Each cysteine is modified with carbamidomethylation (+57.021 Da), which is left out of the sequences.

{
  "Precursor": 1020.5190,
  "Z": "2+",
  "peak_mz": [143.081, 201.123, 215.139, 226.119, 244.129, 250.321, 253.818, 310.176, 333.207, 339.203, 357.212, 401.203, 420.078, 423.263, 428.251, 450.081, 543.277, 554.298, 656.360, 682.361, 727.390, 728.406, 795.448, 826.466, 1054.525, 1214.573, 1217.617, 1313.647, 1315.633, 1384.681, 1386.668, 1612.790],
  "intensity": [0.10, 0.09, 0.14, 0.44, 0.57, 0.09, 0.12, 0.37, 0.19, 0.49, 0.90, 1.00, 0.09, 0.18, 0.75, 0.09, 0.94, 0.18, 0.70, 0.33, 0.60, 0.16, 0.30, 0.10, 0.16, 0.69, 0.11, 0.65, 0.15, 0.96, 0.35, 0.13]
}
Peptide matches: {"(carb)-VTLADIAVCCVLQMLYK": "fairly confident"}
PTMs: carbamylation on the N-terminus | Calculated mass: 2039.0254 Da | Error: -0.9 ppm | Matched intensity: 87% | Bonds covered: 13 of 16 | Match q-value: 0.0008 | Organism: Nematostella vectensis | Neutral mass: 2039.023 Da
Identified fragments:
y(2)	310.176
y(3)	423.263
y(4)	554.298
y(5)	682.361
y(6)	795.448
y(9)	1214.573
y(10)	1313.647
y(11)	1384.681
y(13)	1612.790
b(1)	143.081
b(2)	244.129
b(3)	357.212
b(4)	428.251
b(5)	543.277
b(6)	656.360
b(7)	727.390
b(8)	826.466
b(2)-H2O	226.119
b(3)-H2O	339.203
int. TL	215.139
int. TLAD	401.203

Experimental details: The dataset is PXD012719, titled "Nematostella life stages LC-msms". This sample is of Nematostella vectensis origin. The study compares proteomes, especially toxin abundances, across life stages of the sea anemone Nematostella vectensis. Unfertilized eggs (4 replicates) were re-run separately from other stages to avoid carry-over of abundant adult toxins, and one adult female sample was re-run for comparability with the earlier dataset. The proteins had been digested by trypsin. MS/MS acquired on Q Exactive. The software merged each recognised isotope cluster into one peak at charge 1.